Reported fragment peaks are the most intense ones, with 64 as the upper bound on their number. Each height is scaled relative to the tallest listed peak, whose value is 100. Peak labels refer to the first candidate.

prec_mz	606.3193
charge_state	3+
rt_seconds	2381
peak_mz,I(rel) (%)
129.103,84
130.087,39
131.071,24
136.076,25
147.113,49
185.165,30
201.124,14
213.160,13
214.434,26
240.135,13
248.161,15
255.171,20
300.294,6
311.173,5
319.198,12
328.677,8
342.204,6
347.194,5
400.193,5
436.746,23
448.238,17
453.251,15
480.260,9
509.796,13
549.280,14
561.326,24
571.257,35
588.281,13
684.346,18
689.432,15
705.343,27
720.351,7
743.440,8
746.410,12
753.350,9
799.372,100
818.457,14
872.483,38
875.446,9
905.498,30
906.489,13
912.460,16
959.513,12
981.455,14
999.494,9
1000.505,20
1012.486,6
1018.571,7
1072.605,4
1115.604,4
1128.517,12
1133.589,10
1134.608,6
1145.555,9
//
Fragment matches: 147.11 = y1 +K | 248.16 = y2 +T | 319.20 = y3 +A | 448.24 = y4 +E | 561.33 = y5 +L | 689.43 = y6 +K | 818.46 = y7 +E | 905.50 = y8 +S | 453.25 = y8 2+ | 1018.57 = y9 +L | 509.80 = y9 2+ | 1133.59 = y10 +D | 571.26 = b5 | 684.35 = b6 +I | 799.37 = b7 +D | 400.19 = b7 2+ | 912.46 = b8 +L | 999.49 = b9 +S | 1128.52 = b10 +E | 129.10 = y1-H2O | 130.09 = y1-NH3 | 1115.60 = y10-H2O | 201.12 = internal-LS | 342.20 = internal-IDL
Leading candidate: NNRDAIDLSEKLEATK
Assignment confidence: secure, 99%
Intensity explained: 57% | Cleavages seen: 11 of 15 | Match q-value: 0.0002 | Protein match: Eukaryotic translation initiation factor 4E (PF3D7_0315100, O97266) | Residues: 9-24

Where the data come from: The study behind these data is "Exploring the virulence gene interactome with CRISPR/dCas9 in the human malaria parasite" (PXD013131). The sample was sourced from Plasmodium falciparum 3D7. Conditions of this sample: strain: 3D7. Enzyme used for proteolysis: trypsin. The spectra come from Q Exactive HF-X, and fragmentation was by HCD.